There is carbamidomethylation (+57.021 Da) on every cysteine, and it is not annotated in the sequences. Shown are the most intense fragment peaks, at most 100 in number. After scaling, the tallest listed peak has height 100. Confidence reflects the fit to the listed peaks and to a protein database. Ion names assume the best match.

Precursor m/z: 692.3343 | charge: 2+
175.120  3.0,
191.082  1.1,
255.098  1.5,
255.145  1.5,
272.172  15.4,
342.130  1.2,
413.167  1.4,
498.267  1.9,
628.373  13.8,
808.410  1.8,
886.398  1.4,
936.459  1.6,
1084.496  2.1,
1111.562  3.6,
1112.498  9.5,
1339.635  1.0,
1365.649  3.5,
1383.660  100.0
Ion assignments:
1383.660	prec
272.172	y2
1112.498	b10
1111.562	y10
175.120	y1
1084.496	a10
498.267	y4
808.410	y7-NH3
936.459	y8-NH3
255.145	y2-NH3
255.098	b2-H2O
413.167	b4-H2O
886.398	b8
342.130	b3-H2O
Proposed peptides: {"[Acetyl]-TESAQGNRPEPR": "good, 90%"}
Modified residues: acetylation on the N-terminus
Mass error: +0.1 ppm
Explained intensity: 88%
Cleavages seen: 4 of 11
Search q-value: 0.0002
Neutral mass: 1382.654 Da
Order not shown by the fragments: T1-E2, S3-R8, P9-E10

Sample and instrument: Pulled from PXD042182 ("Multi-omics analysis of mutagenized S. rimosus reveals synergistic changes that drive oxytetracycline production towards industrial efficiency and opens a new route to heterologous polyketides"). Sample organism: Streptomyces rimosus subsp. rimosus. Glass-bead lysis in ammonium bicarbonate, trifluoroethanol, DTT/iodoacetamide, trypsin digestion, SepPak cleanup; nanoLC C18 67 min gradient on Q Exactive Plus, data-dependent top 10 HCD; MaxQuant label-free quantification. Digest: trypsin. Charge deconvolution was applied to those fragments whose charge was readable.